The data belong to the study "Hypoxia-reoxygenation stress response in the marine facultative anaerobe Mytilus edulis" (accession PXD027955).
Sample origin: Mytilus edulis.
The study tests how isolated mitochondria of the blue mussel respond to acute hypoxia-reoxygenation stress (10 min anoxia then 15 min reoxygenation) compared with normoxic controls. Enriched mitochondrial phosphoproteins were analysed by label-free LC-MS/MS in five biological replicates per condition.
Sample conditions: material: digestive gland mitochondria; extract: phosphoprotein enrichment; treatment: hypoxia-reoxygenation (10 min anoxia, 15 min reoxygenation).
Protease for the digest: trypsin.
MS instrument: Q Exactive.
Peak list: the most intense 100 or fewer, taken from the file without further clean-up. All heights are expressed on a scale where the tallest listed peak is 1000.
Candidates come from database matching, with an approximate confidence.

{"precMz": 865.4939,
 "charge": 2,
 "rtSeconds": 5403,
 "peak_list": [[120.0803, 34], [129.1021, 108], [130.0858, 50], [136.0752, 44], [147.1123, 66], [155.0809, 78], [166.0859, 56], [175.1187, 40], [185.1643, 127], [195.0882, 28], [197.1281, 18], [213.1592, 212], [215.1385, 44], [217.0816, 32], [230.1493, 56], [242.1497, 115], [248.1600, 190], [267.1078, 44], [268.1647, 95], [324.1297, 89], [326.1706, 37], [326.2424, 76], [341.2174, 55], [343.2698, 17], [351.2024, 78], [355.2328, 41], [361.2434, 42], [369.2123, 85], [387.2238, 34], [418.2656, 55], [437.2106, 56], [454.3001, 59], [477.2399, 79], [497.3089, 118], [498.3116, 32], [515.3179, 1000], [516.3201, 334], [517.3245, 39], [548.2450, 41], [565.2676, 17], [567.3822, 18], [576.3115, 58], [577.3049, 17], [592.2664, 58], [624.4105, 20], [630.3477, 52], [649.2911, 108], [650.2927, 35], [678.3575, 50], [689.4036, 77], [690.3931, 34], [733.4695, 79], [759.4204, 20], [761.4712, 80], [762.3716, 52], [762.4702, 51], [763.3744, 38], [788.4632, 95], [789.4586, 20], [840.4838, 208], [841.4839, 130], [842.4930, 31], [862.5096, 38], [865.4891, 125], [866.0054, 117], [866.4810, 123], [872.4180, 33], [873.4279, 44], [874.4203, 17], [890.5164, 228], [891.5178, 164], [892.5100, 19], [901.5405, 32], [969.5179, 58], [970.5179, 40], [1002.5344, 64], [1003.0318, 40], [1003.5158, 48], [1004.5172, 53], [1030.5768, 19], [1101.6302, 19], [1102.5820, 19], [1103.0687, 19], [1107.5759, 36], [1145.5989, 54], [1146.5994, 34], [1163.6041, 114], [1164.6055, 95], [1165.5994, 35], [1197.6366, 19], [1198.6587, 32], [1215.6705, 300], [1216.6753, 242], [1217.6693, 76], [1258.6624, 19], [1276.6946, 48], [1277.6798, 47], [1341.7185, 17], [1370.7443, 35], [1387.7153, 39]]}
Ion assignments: 147.1123 [y1]; 248.1600 [y2]; 361.2434 [y3]; 418.2656 [y4]; 515.3179 [y5]; 630.3477 [y6]; 840.4838 [y8]; 969.5179 [y9]; 1163.6041 [y11]; 1276.6946 [y12]; 759.4204 [y14^2]; 213.1592 [b2]; 326.2424 [b3]; 454.3001 [b4]; 567.3822 [b5]; 624.4105 [b6]; 761.4712 [b7]; 890.5164 [b8]; 1215.6705 [b11]; 129.1021 [y1-H2O]; 130.0858 [y1-NH3]; 230.1493 [y2-H2O]; 497.3089 [y5-H2O]; 1145.5989 [y11-H2O]; 1258.6624 [y12-H2O]; 1387.7153 [y13-NH3]; 1198.6587 [b11-NH3]; 185.1643 [a2]; 733.4695 [a7]; 862.5096 [a8]; 865.4891 [p^2]; 155.0809 [internal-PG]; 195.0882 [internal-GH]; 197.1281 [internal-LT-H2O]; 215.1385 [internal-LT]; 242.1497 [internal-IQ]; 267.1078 [internal-HE]; 268.1647 [internal-PGL]; 324.1297 [internal-GHE]; 326.1706 [internal-PLD]; 355.2328 [internal-LIQ]; 369.2123 [internal-PGLT]; 437.2106 [internal-LGHE]; 498.3116 [y5-H2O M+1]; 516.3201 [y5 M+1]; 517.3245 [y5 M+2]; 762.4702 [b7 M+1]; 841.4839 [y8 M+1]; 842.4930 [y8 M+2]; 891.5178 [b8 M+1]; 970.5179 [y9 M+1]; 1146.5994 [y11-H2O M+1]; 1164.6055 [y11 M+1]; 1165.5994 [y11 M+2]; 1216.6753 [b11 M+1]; 1217.6693 [b11 M+2]
Best hit: VLIQLGHEPLDPGLTK [99%]
Chemical formula: C79H132N20O23 | Monoisotopic mass: 1728.9774 Da | Precursor mass error: -2.4 ppm | Matched intensity: 74% | Protein match: MTCH (MEDL_12121, A0A8S3QQS7) | Protein's organism: Mytilus edulis | Order taken from the database: V1-L2, P9-L10